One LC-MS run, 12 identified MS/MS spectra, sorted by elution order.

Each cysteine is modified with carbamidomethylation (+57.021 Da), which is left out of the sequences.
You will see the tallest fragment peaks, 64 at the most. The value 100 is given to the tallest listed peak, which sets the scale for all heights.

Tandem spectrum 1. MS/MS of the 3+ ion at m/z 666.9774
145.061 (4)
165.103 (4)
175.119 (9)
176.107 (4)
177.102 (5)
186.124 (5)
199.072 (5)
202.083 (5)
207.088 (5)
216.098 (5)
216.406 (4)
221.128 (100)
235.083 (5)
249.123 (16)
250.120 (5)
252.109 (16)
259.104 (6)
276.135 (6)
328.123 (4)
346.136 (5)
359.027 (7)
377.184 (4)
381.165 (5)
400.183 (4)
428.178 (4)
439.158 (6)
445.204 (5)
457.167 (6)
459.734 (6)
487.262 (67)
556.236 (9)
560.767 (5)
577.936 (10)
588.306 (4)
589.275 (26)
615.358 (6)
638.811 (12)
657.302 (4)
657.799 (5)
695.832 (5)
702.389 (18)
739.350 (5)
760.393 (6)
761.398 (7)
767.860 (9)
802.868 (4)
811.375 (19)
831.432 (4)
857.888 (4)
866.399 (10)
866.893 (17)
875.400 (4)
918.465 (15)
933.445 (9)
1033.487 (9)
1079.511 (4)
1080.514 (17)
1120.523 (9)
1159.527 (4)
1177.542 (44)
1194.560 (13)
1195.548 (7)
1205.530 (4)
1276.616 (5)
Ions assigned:
  145.06 int SG
  175.12 y1
  202.08 int SN
  216.10 int QS
  221.13 a2
  249.12 b2
  259.10 int GSN
  276.14 int FQ
  346.14 int SGSN
  377.18 b3
  459.73 y8^2
  487.26 y4
  560.77 y10^2
  589.28 y11^2
  615.36 y5
  638.81 y12^2
  695.83 y13^2
  702.39 y6
  739.35 y14^2
  767.86 y15^2
  802.87 y16-NH3^2
  811.38 y16^2
  831.43 y7
  866.40 y17-H2O^2
  866.89 y17-NH3^2
  875.40 y17^2
  918.47 y8
  1033.49 y9
  1120.52 y10
  1159.53 y11-H2O
  1177.54 y11
  1276.62 y12
Likeliest peptide: TFQSGSNVGSDSESKPTNR with an M+1 precursor (0.99)
Molecular formula: C80H128N26O34
Calculated mass: 1996.9086 Da
Share of listed intensity explained: 70%
Backbone bonds with an ion: 15 of 18

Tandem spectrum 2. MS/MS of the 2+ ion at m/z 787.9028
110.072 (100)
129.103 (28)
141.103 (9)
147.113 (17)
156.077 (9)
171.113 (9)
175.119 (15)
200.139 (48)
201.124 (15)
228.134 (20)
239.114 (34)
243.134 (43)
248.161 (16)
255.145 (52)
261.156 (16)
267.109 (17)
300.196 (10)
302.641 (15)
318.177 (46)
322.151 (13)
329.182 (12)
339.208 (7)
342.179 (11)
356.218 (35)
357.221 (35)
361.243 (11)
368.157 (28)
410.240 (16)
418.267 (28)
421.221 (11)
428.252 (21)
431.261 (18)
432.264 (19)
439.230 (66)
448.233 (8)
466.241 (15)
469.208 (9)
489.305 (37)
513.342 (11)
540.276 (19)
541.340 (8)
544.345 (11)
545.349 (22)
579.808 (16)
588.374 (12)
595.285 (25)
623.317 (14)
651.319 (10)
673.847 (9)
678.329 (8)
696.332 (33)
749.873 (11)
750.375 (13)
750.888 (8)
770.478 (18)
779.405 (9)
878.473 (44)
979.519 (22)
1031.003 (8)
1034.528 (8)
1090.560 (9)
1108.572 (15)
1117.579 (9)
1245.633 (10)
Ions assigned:
  110.07 imm(H)
  200.14 a2
  228.13 b2
  239.11 int TH
  255.15 y2
  267.11 int HE
  322.15 int PSH
  329.18 b3
  342.18 y3
  368.16 int THE
  421.22 y4-H2O
  439.23 y4
  448.23 b4-H2O
  466.24 b4
  469.21 int THET
  540.28 y5
  595.29 b5
  623.32 y11^2
  673.85 y12^2
  678.33 b6-H2O
  696.33 b6
  878.47 y8
  979.52 y9
  1034.53 b9
  1090.56 y10-H2O
  1108.57 y10
  1245.63 y11
Likeliest peptide: NITHETPLQTPSHV with an M+1 precursor (0.99)
Molecular formula: C68H108N20O23
Calculated mass: 1572.7896 Da
Share of listed intensity explained: 51%
Backbone bonds with an ion: 9 of 13

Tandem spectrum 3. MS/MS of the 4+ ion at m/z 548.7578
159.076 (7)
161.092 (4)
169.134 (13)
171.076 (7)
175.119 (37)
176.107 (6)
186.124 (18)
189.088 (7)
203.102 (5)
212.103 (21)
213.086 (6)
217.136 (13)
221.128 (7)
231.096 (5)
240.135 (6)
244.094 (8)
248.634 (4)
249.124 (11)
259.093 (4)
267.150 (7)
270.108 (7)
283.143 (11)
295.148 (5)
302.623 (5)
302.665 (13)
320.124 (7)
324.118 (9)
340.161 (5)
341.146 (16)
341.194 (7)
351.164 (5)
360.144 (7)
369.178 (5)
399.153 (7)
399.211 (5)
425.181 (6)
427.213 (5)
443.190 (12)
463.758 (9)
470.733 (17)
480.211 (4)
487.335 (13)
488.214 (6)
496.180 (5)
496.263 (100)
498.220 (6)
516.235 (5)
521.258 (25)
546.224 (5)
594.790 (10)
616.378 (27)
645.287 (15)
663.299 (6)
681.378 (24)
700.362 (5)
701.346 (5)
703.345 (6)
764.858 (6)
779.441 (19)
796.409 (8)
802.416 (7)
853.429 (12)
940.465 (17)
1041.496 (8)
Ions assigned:
  159.08 int GT
  161.09 int TS-CO
  171.08 int TS-H2O
  175.12 y1
  186.12 int GK
  189.09 int TS
  203.10 int TE-CO
  212.10 int PN
  213.09 int TE-H2O
  221.13 int FT-CO
  231.10 int TE
  240.14 b3-H2O
  244.09 int NE
  248.63 y4^2
  249.12 int FT
  259.09 int EE
  295.15 y2-NH3
  341.15 int PNE
  341.19 y6^2
  369.18 b4-H2O
  399.21 y3
  427.21 y8^2
  470.73 y9^2
  488.21 int EFPN
  496.26 y4
  498.22 b5-H2O
  516.24 b5
  521.26 y10^2
  594.79 y11^2
  645.29 y17^3
  663.30 b6
  681.38 y6
  764.86 y14^2
  796.41 y7
  853.43 y8
  940.47 y9
  1041.50 y10
Likeliest peptide: VGTEEFPNEFTSGDGKPSHR with an M+1 precursor (0.99)
Molecular formula: C94H139N27O34
Calculated mass: 2189.9978 Da
Share of listed intensity explained: 66%
Backbone bonds with an ion: 12 of 19

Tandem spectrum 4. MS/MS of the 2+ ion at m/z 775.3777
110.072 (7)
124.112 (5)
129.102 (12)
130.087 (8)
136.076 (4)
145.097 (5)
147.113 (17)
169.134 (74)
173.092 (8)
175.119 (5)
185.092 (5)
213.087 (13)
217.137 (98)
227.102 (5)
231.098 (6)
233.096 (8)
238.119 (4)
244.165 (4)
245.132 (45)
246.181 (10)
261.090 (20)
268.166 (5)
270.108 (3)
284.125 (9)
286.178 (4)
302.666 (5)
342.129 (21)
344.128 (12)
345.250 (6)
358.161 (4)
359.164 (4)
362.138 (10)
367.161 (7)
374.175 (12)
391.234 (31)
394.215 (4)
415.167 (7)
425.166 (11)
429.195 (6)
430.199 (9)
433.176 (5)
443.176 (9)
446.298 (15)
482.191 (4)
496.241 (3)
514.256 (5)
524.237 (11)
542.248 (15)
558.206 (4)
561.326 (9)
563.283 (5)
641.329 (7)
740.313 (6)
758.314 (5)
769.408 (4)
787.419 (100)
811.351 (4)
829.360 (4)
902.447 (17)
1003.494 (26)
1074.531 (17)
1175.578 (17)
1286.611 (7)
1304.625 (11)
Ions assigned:
  129.10 y1-H2O
  130.09 y1-NH3
  145.10 int TA-CO
  147.11 y1
  173.09 int TA
  185.09 int DP-CO
  213.09 int DP
  217.14 a2
  227.10 int PE
  231.10 int ET
  233.10 int ME-CO
  245.13 b2
  246.18 y2
  261.09 int ME
  342.13 int DPE
  344.13 int MET-H2O
  345.25 y3
  362.14 int MET
  374.18 b3
  394.22 y7^2
  433.18 int META
  443.18 int TDPE
  446.30 y4
  542.25 int PEDTV
  561.33 y5
  769.41 y7-H2O
  787.42 y7
  902.45 y8
  1003.49 y9
  1074.53 y10
  1175.58 y11
  1286.61 y12-H2O
  1304.63 y12
Likeliest peptide: IMETATDPEDTVVK with an M+1 precursor (0.99)
Molecular formula: C65H109N15O26S
Calculated mass: 1547.7389 Da
Share of listed intensity explained: 68%
Backbone bonds with an ion: 11 of 13

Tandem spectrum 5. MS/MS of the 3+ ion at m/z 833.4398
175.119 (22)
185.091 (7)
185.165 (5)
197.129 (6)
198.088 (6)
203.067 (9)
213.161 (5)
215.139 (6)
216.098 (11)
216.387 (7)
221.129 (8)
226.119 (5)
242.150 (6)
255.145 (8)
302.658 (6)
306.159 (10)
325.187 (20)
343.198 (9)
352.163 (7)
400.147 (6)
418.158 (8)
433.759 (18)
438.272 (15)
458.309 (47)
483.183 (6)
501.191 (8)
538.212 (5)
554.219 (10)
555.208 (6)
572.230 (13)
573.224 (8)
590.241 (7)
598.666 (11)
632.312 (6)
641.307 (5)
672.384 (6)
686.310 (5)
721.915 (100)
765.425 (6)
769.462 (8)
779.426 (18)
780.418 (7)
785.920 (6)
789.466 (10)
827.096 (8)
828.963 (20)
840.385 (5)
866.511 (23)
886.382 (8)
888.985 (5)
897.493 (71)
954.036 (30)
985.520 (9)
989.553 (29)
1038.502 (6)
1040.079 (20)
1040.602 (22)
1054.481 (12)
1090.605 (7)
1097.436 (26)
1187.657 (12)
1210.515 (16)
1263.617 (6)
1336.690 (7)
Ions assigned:
  175.12 y1
  185.09 int PS
  197.13 int PV
  198.09 int NT-H2O
  203.07 b2
  216.10 int NT
  352.16 int HVD
  400.15 b4-H2O
  418.16 b4
  433.76 y8^2
  458.31 y4
  501.19 b5-H2O
  572.23 b6-H2O
  590.24 b6
  672.38 y12^2
  721.92 y13^2
  769.46 y7
  779.43 y14^2
  827.10 p-NH3^3
  828.96 y15^2
  840.39 b8
  866.51 y8
  888.99 y16-NH3^2
  897.49 y16^2
  954.04 y17^2
  989.55 y18^2
  1040.08 y19^2
  1054.48 b10
  1090.61 y10
  1187.66 y11
Likeliest peptide: SDNTTAIHVDVRPSHPPVDVAIR with an M+2 precursor (0.99)
Molecular formula: C107H174N34O35
Calculated mass: 2495.2881 Da
Share of listed intensity explained: 64%
Backbone bonds with an ion: 15 of 22

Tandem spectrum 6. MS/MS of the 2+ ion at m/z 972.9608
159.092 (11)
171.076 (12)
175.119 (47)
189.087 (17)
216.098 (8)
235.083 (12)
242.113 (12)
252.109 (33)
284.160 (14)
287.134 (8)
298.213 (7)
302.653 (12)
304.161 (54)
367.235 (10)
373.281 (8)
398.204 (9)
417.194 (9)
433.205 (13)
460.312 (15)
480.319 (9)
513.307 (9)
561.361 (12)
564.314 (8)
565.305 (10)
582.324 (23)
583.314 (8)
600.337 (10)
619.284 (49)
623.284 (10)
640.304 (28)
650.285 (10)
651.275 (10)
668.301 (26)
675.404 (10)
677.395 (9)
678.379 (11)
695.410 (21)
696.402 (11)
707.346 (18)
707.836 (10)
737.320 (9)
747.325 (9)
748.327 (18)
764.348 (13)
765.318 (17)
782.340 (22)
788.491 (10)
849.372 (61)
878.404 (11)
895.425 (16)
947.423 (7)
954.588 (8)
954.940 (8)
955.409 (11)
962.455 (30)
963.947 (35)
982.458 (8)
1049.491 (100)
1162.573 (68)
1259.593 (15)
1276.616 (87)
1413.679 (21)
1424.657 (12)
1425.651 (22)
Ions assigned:
  159.09 imm(W)
  171.08 b2-H2O
  175.12 y1
  189.09 b2
  252.11 int NH
  284.16 b3-H2O
  287.13 y2-NH3
  304.16 y2
  417.19 b4
  433.21 y3
  619.28 y4
  640.30 a6
  650.29 b6-H2O
  651.28 b6-NH3
  668.30 b6
  707.35 y11^2
  748.33 y5
  765.32 b7-NH3
  782.34 b7
  849.37 y6
  895.43 b8
  962.46 y7
  963.95 p-NH3^2
  982.46 b9
  1049.49 y8
  1162.57 y9
  1259.59 y10-NH3
  1276.62 y10
  1413.68 y11
Likeliest peptide: STLDNHNLSITEWEER with an M+1 precursor (0.99)
Molecular formula: C82H126N24O31
Calculated mass: 1942.9021 Da
Share of listed intensity explained: 69%
Backbone bonds with an ion: 13 of 15

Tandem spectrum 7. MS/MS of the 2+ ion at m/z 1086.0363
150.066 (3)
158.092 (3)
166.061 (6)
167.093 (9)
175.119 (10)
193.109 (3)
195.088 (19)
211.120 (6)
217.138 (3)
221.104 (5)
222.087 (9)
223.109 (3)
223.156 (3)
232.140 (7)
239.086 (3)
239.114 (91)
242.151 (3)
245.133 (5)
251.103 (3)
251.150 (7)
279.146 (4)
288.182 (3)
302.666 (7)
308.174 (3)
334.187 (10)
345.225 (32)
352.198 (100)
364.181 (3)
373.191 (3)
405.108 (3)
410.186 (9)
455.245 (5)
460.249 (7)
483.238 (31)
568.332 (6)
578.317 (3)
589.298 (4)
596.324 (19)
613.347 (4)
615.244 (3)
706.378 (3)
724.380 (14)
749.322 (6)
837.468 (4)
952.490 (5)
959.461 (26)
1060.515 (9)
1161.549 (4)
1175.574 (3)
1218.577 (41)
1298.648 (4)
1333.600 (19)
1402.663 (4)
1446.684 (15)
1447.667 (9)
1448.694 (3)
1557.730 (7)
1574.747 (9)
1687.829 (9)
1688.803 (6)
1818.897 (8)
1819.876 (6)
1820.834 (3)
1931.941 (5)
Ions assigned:
  158.09 y1-NH3
  175.12 y1
  211.12 a2
  217.14 int LM-CO
  221.10 b2-H2O
  223.16 int HL-CO
  232.14 y2
  239.11 b2
  242.15 int LQ
  245.13 int LM
  251.15 int HL
  334.19 b3-H2O
  345.23 y3
  352.20 b3
  373.19 int MLQ
  405.11 int CED
  455.25 a4
  460.25 y4
  483.24 b4
  578.32 b5-H2O
  589.30 y5
  596.32 b5
  615.24 int PICED
  706.38 b6-H2O
  724.38 b6
  749.32 y6
  837.47 b7
  952.49 b8
  959.46 y8
  1060.52 y9
  1161.55 y10
  1218.58 y11
  1333.60 y12
  1446.68 y13
  1557.73 y14-NH3
  1574.75 y14
  1687.83 y15
  1931.94 y17
Likeliest peptide: THLMLQLDGTTPICEDIGR with an M+1 precursor (0.99)
Molecular formula: C91H152N26O31S2
Calculated mass: 2169.0558 Da
Share of listed intensity explained: 79%
Backbone bonds with an ion: 16 of 18

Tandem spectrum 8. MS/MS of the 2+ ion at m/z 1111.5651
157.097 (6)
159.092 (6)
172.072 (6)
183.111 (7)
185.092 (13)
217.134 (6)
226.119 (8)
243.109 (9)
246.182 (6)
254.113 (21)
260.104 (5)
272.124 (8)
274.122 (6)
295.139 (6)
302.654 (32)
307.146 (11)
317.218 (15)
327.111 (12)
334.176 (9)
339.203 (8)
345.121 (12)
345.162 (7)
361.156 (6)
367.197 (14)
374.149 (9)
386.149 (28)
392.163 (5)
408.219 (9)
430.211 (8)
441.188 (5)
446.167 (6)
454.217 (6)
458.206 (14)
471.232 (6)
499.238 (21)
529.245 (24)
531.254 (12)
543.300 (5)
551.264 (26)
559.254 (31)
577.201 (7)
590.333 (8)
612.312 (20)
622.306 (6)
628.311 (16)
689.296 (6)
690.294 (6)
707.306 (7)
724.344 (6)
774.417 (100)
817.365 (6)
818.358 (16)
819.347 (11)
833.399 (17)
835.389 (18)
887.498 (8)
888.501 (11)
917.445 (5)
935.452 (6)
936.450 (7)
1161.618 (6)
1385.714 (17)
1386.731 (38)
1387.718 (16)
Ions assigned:
  243.11 int AGN
  246.18 y2
  317.22 y3
  327.11 int PSC-H2O
  334.18 b3
  345.12 int PSC
  361.16 int SCI
  374.15 int NMQ
  386.15 int PQC
  458.21 int IPSC
  529.25 int PSCIA
  559.25 b6-NH3
  590.33 y5
  612.31 int PQCII
  628.31 int PSCIAV
  689.30 b7-H2O
  690.29 b7-NH3
  707.31 b7
  774.42 y7
  817.37 b8-H2O
  818.36 b8-NH3
  835.39 b8
  887.50 y8
  888.50 y8 isotope
  935.45 y17-NH3^2
  1385.71 y12
Likeliest peptide: IGYAGNMQPQCIIPSCIAVK with an M+2 precursor (0.85)
Molecular formula: C96H158N26O28S3
Calculated mass: 2219.0901 Da
Share of listed intensity explained: 51%
Backbone bonds with an ion: 8 of 19

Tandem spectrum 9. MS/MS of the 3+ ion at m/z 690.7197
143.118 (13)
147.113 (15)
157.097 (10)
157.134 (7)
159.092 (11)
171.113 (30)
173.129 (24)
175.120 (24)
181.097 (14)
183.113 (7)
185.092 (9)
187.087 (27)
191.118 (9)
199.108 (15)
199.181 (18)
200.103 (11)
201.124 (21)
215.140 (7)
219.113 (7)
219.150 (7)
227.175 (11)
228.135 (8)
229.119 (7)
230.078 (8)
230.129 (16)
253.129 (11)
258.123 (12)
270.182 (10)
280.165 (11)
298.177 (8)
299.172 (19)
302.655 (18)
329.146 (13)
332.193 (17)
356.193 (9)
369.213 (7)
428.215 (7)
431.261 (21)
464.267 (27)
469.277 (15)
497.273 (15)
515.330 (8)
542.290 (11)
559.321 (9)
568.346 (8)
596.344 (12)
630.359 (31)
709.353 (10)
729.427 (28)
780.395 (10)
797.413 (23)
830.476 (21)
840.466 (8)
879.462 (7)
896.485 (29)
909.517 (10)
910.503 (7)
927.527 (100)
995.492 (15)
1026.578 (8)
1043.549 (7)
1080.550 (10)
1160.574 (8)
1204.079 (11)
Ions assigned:
  143.12 a2
  147.11 y1
  157.10 int VG
  171.11 b2
  173.13 int TV-CO
  181.10 int PT-H2O
  183.11 int TV-H2O
  199.11 int PT
  200.10 int AQ
  201.12 int TV
  228.14 int QV
  230.08 int DN
  270.18 int GIV
  280.17 y5^2
  298.18 int VPT
  299.17 b3
  329.15 int VDN
  332.19 y3
  356.19 b4
  369.21 int PTVA
  428.22 int VDNV
  431.26 y4
  464.27 y9^2
  469.28 b5
  497.27 int PTVAQ
  542.29 y5-NH3
  559.32 y5
  568.35 b6
  596.34 int PTVAQV
  630.36 y6
  729.43 y7
  780.40 b8-NH3
  797.41 b8
  830.48 y8
  879.46 b9-NH3
  896.49 b9
  909.52 y9-H2O
  910.50 y9-NH3
  927.53 y9
  1043.55 b10
Likeliest peptide: VAQGIVDNVFVPTVAQVGQK with an M+1 precursor (0.99)
Molecular formula: C93H153N25O28
Calculated mass: 2068.1317 Da
Share of listed intensity explained: 71%
Backbone bonds with an ion: 16 of 19

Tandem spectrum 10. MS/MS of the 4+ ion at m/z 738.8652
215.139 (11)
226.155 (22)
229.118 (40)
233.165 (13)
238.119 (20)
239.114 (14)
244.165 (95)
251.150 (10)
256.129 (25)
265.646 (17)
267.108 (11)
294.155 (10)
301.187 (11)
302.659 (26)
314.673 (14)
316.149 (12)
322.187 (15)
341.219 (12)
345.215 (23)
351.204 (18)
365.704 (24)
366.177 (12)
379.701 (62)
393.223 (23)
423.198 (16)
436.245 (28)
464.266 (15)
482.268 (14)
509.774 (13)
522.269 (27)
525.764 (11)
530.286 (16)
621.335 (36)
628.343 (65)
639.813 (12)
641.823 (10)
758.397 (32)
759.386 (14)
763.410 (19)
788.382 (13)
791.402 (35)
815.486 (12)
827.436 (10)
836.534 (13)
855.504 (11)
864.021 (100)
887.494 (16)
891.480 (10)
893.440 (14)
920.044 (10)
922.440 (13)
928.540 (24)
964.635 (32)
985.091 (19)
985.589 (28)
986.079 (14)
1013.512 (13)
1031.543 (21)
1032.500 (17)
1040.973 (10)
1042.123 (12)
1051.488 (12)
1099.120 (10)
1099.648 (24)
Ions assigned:
  226.16 y2-H2O
  229.12 b2
  244.17 y2
  294.16 int HGV
  345.22 y3
  366.18 b3
  379.70 b7^2
  393.22 int HGVV
  423.20 b4
  436.25 b8^2
  464.27 y4-H2O
  482.27 y4
  509.77 b9^2
  522.27 b5
  621.34 b6
  639.81 b11^2
  641.82 y11^2
  758.40 b7
  827.44 y7
  1013.51 y9-H2O
  1031.54 y9
  1040.97 y17^2
Likeliest peptide: VEHGVVHLFMEYLDNHGFTMIHTPK with an M+1 precursor (0.99)
Molecular formula: C135H199N35O36S2
Calculated mass: 2950.4258 Da
Share of listed intensity explained: 40%
Backbone bonds with an ion: 15 of 24

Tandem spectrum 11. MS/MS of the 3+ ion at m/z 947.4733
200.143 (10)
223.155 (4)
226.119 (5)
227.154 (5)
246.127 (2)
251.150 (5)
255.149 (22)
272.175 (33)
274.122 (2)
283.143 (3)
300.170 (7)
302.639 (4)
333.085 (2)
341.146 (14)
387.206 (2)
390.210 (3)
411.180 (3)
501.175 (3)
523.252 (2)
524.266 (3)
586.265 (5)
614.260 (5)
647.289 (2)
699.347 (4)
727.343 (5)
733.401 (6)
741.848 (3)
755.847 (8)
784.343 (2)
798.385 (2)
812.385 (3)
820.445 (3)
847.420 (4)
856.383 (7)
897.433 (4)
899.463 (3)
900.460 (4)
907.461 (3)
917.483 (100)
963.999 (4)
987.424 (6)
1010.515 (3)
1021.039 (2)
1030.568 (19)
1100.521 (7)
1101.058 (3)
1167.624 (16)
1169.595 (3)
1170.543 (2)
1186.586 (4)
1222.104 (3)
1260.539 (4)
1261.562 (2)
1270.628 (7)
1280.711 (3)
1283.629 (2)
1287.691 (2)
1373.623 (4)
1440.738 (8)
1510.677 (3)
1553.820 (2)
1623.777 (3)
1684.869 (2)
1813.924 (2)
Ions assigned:
  223.16 int IH-CO
  226.12 int PAG
  246.13 int CL-CO
  251.15 int IH
  272.18 a2
  274.12 int CL
  300.17 b2
  333.09 int GDC
  341.15 int PAGD
  387.21 int CLL
  390.21 y3
  411.18 int CIH
  501.18 int PAGDC
  524.27 int ICIH
  614.26 int PAGDCL
  733.40 y6
  847.42 y22^3
  899.46 y8-H2O
  900.46 y8-NH3
  907.46 y15^2
  917.48 y8
  964.00 y16^2
  1030.57 y9
  1167.62 y10
  1186.59 y20^2
  1222.10 y21^2
  1270.63 y22^2
  1280.71 y11
  1440.74 y12
  1553.82 y13
  1684.87 y14
  1813.92 y15
Likeliest peptide: WLPAGDCLLEMICIHLPSPFVSQR with an M+1 precursor (0.99)
Molecular formula: C128H199N33O34S3
Calculated mass: 2838.4019 Da
Share of listed intensity explained: 67%
Backbone bonds with an ion: 14 of 23

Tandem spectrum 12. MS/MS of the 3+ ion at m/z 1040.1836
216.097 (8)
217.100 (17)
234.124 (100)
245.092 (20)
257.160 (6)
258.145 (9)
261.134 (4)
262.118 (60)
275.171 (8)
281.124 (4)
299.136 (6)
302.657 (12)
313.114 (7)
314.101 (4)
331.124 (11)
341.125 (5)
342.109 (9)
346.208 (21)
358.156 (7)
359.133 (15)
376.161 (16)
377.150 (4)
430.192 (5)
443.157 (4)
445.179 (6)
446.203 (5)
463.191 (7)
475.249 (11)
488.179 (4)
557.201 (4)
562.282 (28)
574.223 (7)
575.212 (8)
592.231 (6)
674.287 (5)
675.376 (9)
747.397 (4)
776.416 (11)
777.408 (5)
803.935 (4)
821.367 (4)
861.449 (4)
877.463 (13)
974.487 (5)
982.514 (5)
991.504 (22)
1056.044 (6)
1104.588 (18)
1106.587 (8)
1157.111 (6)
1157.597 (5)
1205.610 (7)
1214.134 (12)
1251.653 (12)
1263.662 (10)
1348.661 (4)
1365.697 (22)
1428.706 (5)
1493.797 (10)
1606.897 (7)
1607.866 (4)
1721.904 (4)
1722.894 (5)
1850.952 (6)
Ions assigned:
  216.10 int NT
  234.12 a2
  245.09 b2-NH3
  257.16 y2-H2O
  258.15 y2-NH3
  262.12 b2
  275.17 y2
  313.11 int NSE-H2O
  331.12 int NSE
  346.21 y3
  358.16 b3-H2O
  359.13 b3-NH3
  376.16 b3
  430.19 int NSEV
  445.18 b4-H2O
  463.19 b4
  475.25 y4
  562.28 y5
  574.22 b5-H2O
  575.21 b5-NH3
  592.23 b5
  674.29 b6-NH3
  675.38 y6
  747.40 y13^2
  776.42 y7
  803.94 y14^2
  861.45 y15^2
  877.46 y8
  974.49 y9-NH3
  982.51 y17^2
  991.50 y9
  1056.04 y18^2
  1104.59 y10
  1106.59 y19^2
  1157.11 y20^2
  1205.61 y21-NH3^2
  1214.13 y21^2
  1251.65 y11
  1263.66 y22^2
  1348.66 y12-NH3
  1365.70 y12
  1428.71 y25^2
  1493.80 y13
  1606.90 y14
  1721.90 y15
  1722.89 y15 isotope
  1850.95 y16
Likeliest peptide: NFNSEVNTTFIEDLKNFLNTTLSEAQK with an M+1 precursor (0.99)
Molecular formula: C137H213N35O48
Calculated mass: 3116.5302 Da
Share of listed intensity explained: 85%
Backbone bonds with an ion: 24 of 26

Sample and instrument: Taxon: Echinococcus multilocularis. Recorded for this sample: material: metacestode vesicle tissue; method: nanoLC C18, Q Exactive, data-dependent label-free. Peptides were produced with trypsin as the protease. The method of fragmentation was HCD.